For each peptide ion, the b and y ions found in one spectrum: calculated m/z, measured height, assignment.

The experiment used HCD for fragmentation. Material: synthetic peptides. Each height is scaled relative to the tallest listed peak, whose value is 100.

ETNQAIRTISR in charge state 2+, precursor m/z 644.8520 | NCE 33
175.119	71	y1
231.098	6	b2
262.151	15	y2
345.140	6	b3
375.235	11	y3
472.785	12	y8^2
476.283	24	y4
529.807	12	y9^2
544.236	9	b5
580.331	100	y10^2
813.421	11	b7
914.469	9	b8
1027.553	10	b9
1114.585	31	b10

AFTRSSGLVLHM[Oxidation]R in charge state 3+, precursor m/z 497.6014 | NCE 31
175.119	16	y1
219.113	6	b2
230.110	23	y3^2
286.652	27	y4^2
322.154	13	y2
336.187	17	y5^2
354.177	2	b7^2
392.729	3	y6^2
410.719	7	b8^2
421.239	1	y7^2
459.213	64	y3
476.262	84	b4
572.297	61	y4
585.325	3	b11^2
586.322	1	y10^2
636.846	21	y11^2
650.326	3	b6
658.843	1	b12^2
671.366	16	y5
707.347	54	b7
710.380	9	y12^2
784.450	1	y6
820.431	100	b8
841.471	1	y7
919.500	48	b9
1032.584	11	b10

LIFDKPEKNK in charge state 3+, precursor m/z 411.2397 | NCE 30
147.113	40	y1
227.175	13	b2
261.156	22	y2
309.186	35	b5^2
372.224	37	y6^2
389.251	12	y3
422.234	13	b7^2
429.738	11	y7^2
503.272	81	y8^2
559.814	29	y9^2
615.346	65	y5
617.366	100	b5
743.441	12	y6
858.468	12	y7

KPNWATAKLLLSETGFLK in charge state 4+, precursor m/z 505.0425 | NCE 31
147.113	49	y1
204.136	5	y3^2
226.155	11	b2
260.197	39	y2
283.171	12	y5^2
340.198	9	b3
391.208	5	y7^2
407.265	16	y3
464.287	73	y4
504.292	61	y9^2
505.793	48	b9^2
526.277	17	b4
562.335	78	b10^2
565.334	100	y5
597.314	13	b5
618.877	22	b11^2
624.882	8	y11^2
660.400	6	y12^2
662.393	19	b12^2
694.377	38	y6
698.362	13	b6
710.924	8	y13^2
726.914	9	b13^2
769.399	29	b7
781.409	51	y7
879.483	7	b16^2
894.493	7	y8
897.494	12	b8
1010.578	10	b9

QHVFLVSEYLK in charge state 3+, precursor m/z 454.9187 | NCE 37
147.113	56	y1
260.197	60	y2
266.125	63	b2
320.171	12	y5^2
365.193	96	b3
423.260	49	y3
512.262	45	b4
552.303	14	y4
625.346	34	b5
639.335	100	y5
738.403	22	y6

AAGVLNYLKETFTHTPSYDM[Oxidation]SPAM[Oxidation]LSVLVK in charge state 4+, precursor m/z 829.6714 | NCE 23
143.081	9	b2
147.113	15	y1
200.103	6	b3
246.181	8	y2
299.171	9	b4
359.265	7	y3
458.334	3	y4
487.291	100	y9^2
530.807	14	y10^2
545.366	10	y5
604.325	7	y11^2
658.450	12	y6
689.362	7	b7
703.681	7	b19^3
752.693	14	b20^3
753.034	19	y20^3
773.407	9	b14^2
781.704	7	b21^3
805.485	11	y7
872.457	7	b16^2
876.522	10	y8
915.973	5	b17^2
930.796	4	y24^3
973.575	52	y9
997.505	7	b18^2
1006.505	10	y26^3
1055.018	21	b19^2
1058.535	12	y28^3
1060.607	13	y10
1128.536	19	b20^2
1172.052	30	b21^2

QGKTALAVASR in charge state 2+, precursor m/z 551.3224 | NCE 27
175.119	20	y1
186.087	6	b2
262.151	8	y2
333.188	26	y3
335.698	20	b7^2
415.230	6	b4
432.257	22	y4
458.782	38	y9^2
486.267	7	b5
487.293	14	y10^2
503.294	53	y5
616.378	43	y6
670.388	32	b7
687.415	51	y7
769.457	5	b8
788.462	100	y8
916.557	16	y9

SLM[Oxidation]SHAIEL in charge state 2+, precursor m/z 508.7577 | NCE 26
132.102	61	y1
201.123	31	b2
261.145	22	y2
322.147	5	b6^2
348.159	4	b3
374.229	4	y3
378.689	10	b7^2
443.210	38	b8^2
572.250	8	b5
582.325	6	y5
643.287	52	b6
669.357	11	y6
756.371	100	b7
816.392	54	y7
885.413	99	b8

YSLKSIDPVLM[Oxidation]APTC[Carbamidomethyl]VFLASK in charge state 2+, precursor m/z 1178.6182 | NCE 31
147.113	9	y1
234.145	29	y2
251.103	7	b2
305.182	12	y3
418.266	13	y4
492.282	25	b4
565.334	27	y5
579.314	31	b5
692.398	13	b6
807.425	100	b7
1003.546	23	b9
1022.534	54	y9
1093.571	34	y10
1353.691	10	y12
1549.812	38	y14

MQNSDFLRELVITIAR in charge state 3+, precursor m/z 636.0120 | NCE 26
175.119	1	y1
246.156	1	y2
260.106	21	b2
287.190	1	y5^2
359.240	1	y3
374.149	3	b3
460.288	7	y4
461.181	1	b4
535.838	1	y9^2
561.256	4	b9^2
573.372	13	y5
576.208	1	b5
617.798	5	b10^2
665.914	8	y11^2
667.332	3	b11^2
672.440	7	y6
723.427	6	y12^2
766.943	16	y13^2
774.398	1	b13^2
823.965	100	y14^2
887.994	20	y15^2
1121.504	1	b9
1333.657	1	b11

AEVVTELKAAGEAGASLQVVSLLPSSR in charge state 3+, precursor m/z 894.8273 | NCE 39
175.119	89	y1
201.087	60	b2
280.164	17	y5^2
300.155	62	b3
399.224	13	b4
446.236	100	y4
500.271	9	b5
559.320	34	y5
629.314	14	b6
672.404	22	y6
699.367	10	b15^2
742.398	10	b7
759.436	61	y7
858.504	65	y8
941.530	15	b9
957.573	35	y9
1012.567	12	b10
1085.631	29	y10

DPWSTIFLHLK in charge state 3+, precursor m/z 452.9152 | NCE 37
147.113	20	y1
199.132	5	y3^2
213.087	38	b2
260.197	44	y2
329.208	13	y5^2
397.256	100	y3
399.166	29	b3
510.340	56	y4
587.246	5	b5
657.408	98	y5
770.492	20	y6
871.540	6	y7
958.572	14	y8